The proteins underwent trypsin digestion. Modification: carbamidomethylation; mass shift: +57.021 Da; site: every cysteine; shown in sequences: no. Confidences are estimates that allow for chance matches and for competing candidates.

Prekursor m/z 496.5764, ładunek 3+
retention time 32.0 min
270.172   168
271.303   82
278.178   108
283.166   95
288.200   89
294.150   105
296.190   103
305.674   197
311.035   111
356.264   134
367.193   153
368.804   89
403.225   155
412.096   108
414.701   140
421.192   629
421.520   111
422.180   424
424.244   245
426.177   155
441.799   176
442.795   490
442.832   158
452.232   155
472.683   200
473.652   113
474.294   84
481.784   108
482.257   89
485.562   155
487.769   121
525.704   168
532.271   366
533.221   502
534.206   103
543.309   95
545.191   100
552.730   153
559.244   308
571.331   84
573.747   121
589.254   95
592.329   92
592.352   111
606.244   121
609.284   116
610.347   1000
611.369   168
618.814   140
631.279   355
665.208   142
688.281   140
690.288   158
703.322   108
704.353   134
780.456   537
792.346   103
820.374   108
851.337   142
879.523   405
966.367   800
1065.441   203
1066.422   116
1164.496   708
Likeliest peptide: LLPVVDYEHCSR
Assignment confidence: 0.99
Other contenders: none close
PTMs: only the fixed ones
Intensity explained: 35%
Cleavages seen: 8 of 11
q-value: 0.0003
Protein match: Chymotrypsin-like elastase family member 3B (CELA3B, P08861)
Residues: 179-190
Peptide ends: one end was not made by the enzyme
Annotation:
270.172   168 none
271.303   82 none
278.178   108 none
283.166   95 none
288.200   89 none
294.150   105 none
296.190   103 none
305.674   197 none
311.035   111 none
356.264   134 none
367.193   153 none
368.804   89 none
403.225   155 none
412.096   108 none
414.701   140 none
421.192   629 y10+++
421.520   111 none
422.180   424 y3+
424.244   245 none
426.177   155 y6++
441.799   176 none
442.795   490 none
442.832   158 none
452.232   155 none
472.683   200 none
473.652   113 none
474.294   84 none
481.784   108 none
482.257   89 none
485.562   155 none
487.769   121 none
525.704   168 none
532.271   366 none
533.221   502 y8++
534.206   103 none
543.309   95 none
545.191   100 none
552.730   153 none
559.244   308 y4+
571.331   84 none
573.747   121 y9-H2O++
589.254   95 none
592.329   92 none
592.352   111 none
606.244   121 none
609.284   116 none
610.347   1000 none
611.369   168 none
618.814   140 none
631.279   355 y10++
665.208   142 none
688.281   140 y5+
690.288   158 none
703.322   108 internal-PVVDYE
704.353   134 none
780.456   537 none
792.346   103 none
820.374   108 none
851.337   142 y6+
879.523   405 none
966.367   800 y7+
1065.441   203 y8+
1066.422   116 none
1164.496   708 y9+